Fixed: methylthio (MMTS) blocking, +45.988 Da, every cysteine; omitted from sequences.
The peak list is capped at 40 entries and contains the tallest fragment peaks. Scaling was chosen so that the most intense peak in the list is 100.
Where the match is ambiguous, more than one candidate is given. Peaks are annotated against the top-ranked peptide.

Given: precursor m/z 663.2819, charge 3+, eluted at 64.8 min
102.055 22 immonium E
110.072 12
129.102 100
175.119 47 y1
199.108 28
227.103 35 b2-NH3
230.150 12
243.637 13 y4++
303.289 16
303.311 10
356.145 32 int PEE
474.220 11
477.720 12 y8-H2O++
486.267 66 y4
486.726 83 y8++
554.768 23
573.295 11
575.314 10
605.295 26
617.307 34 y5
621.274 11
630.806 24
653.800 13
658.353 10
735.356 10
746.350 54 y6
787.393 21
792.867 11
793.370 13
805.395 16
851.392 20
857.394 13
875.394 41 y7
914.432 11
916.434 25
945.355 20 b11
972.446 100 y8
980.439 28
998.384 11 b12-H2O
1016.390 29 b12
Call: DKDGDGDGAGGAPEEMPVDR
Reliability: 90%
Modifications: none
Calculated mass: 1986.8225 Da
Precursor mass error: +0.7 ppm
Share of listed intensity explained: 55%
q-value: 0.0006
Protein match: Retinoic acid receptor RXR-beta (Rxrb, P28704)
Taxon: Mus musculus
Residues the ladder does not order: D1-G11, P17-D19

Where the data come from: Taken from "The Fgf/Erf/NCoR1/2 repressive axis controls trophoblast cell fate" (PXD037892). Sample species: Mus musculus. Experimental condition: strain: TSGFP trophoblast stem cell line; material: trophoblast stem cells; genotype: Tbl1x-3xFlag overexpression; treatment: PD0325901; dose: 3 µM; extract: anti-FLAG co-immunoprecipitation of nuclear extract, on-bead digest; method: Q Exactive HF. enzyme=trypsin. Fragmentation technique: HCD.